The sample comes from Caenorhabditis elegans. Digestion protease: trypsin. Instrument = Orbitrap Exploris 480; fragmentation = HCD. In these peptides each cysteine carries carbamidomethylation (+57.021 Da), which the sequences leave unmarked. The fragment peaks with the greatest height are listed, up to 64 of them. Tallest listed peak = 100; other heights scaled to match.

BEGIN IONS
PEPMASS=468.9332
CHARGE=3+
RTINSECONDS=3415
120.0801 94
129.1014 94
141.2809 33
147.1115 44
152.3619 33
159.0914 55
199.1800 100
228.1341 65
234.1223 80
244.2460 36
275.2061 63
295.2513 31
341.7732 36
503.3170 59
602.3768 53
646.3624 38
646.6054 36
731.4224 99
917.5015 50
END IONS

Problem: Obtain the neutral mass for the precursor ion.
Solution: Computed: 1403.778 Da. Method: (m/z − 1.00728) × 3.

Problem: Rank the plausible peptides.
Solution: ILNFWEVLDKK (confidence 99%)

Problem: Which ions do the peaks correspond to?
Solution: 147.1115: y1; 275.2061: y2; 503.3170: y4; 602.3768: y5; 731.4224: y6; 917.5015: y7; 129.1014: y1-H2O; 199.1800: a2; 228.1341: int. LN; 120.0801: imm(F); 159.0914: imm(W)

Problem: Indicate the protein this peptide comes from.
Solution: RTP1_C1 domain-containing protein (ekl-6, Q22528), residues 343 to 353.

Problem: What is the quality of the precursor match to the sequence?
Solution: The theoretical m/z is 468.9344, which gives an error of -2.5 ppm.

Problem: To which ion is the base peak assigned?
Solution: The ion a2 gives the peak at m/z 199.1800; it corresponds to the first 2 residues (IL), charge 1+, minus CO.